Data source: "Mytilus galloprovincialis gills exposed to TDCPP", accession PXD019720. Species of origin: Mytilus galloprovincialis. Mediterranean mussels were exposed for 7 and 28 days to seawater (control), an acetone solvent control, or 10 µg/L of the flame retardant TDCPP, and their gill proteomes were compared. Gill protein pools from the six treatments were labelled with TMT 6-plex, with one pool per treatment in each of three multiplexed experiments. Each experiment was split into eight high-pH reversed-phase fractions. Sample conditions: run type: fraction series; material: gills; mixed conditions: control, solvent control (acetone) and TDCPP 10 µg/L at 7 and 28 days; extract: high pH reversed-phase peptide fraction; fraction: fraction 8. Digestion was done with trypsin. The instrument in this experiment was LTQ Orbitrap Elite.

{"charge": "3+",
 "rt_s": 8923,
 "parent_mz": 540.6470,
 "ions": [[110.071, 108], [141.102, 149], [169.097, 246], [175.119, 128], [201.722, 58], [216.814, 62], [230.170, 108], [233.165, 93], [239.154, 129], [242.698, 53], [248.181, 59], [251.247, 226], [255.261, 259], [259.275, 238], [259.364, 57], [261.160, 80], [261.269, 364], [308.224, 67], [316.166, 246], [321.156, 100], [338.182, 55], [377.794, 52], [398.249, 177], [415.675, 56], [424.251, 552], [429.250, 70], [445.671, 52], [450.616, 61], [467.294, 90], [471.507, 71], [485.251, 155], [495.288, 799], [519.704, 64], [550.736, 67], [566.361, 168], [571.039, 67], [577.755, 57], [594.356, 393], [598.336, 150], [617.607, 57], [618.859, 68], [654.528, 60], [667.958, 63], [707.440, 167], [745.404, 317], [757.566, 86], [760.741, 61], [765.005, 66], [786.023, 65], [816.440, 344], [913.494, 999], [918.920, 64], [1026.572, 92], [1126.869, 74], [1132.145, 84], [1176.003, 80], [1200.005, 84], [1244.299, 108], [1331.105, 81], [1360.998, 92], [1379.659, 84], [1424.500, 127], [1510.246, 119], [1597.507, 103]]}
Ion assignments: 175.119 is y1, 338.182 is y2, 485.251 is y3, 598.336 is y4, 745.404 is y5, 816.440 is y6, 913.494 is y7, 1026.572 is y8, 424.251 is b2, 495.288 is b3, 594.356 is b4, 707.440 is b5, 321.156 is y2-17, 467.294 is a3, 566.361 is a4, 141.102 is internal-PA-28, 169.097 is internal-PA, 233.165 is internal-FI-28, 261.160 is internal-FI, 316.166 is internal-PAF, 429.250 is internal-LPAF, 110.071 is H immonium, 230.170 is whole tag
Sequence: (tmt)-GHAVLPAFIFYR
ID confidence: 0.99
PTMs: a TMT 6/10/11-plex tag on the N-terminus | Molecular formula: C77[13C]4H119N18[15N]O16 | Mass error: +0.3 ppm | Matched intensity: 59% | From protein: Androglobin (MGAL_10B065436, A0A8B6EPP0) | Protein positions: 1333-1344 | Species: Mytilus galloprovincialis | Observed mass: 1618.919 Da